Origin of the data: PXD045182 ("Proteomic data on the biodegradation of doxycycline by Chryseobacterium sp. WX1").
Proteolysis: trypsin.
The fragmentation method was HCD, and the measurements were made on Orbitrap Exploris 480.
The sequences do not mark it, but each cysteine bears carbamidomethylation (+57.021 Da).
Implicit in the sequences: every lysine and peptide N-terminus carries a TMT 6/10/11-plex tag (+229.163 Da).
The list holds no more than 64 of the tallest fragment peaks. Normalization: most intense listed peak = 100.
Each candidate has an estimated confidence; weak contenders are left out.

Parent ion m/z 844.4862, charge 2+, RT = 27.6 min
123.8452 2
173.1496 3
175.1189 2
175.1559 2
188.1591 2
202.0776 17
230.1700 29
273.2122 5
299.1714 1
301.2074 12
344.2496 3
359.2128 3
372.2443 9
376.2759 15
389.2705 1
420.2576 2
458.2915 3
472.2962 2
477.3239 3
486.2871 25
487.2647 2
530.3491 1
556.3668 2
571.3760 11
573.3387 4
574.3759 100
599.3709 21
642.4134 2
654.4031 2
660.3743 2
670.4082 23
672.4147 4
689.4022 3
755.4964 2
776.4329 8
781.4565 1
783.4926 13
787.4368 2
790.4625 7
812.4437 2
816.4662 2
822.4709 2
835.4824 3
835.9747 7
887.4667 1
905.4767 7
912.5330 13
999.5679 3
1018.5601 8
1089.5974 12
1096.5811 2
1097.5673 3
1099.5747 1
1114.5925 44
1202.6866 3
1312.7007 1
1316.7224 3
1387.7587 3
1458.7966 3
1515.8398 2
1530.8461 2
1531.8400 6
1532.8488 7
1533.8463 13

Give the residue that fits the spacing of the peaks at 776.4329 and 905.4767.
It works out to 129.0438, which fits glutamate (E) (residue mass 129.0426).

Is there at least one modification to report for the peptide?
Modifications to report: none.

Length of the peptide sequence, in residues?
The peptide is 12 residues long.

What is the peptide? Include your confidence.
AANIALESDPTK
Conf.: firm, 99%

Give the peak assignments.
ion	m/z
whole tag	230.1700
a1	273.2122
ANI internal	299.1714
b1	301.2074
a2	344.2496
b2	372.2443
y1	376.2759
a3	458.2915
y2	477.3239
b3	486.2871
y3-H2O	556.3668
a4	571.3760
y3	574.3759
b4	599.3709
a5	642.4134
b5	670.4082
y4	689.4022
a6	755.4964
y5	776.4329
b6	783.4926
parent-H2O^2	835.4824
parent-NH3^2	835.9747
y6-H2O	887.4667
y6	905.4767
b7	912.5330
b8	999.5679
y7	1018.5601
y8	1089.5974
b9-H2O	1096.5811
b9-NH3	1097.5673
b9	1114.5925
y9	1202.6866
b11	1312.7007
y10	1316.7224
y11	1387.7587

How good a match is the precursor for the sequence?
The deviation from the calculated m/z of 844.4852 is +1.2 ppm.

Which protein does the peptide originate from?
L-serine dehydratase (AOB46_03555, A0A0N0IYG4, Chryseobacterium indologenes), residues 422 to 433; it is shared, with other genes numbering 2.

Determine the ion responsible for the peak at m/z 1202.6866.
m/z 1202.6866, ion y9, the last 9 residues (IALESDPTK), charge 1+.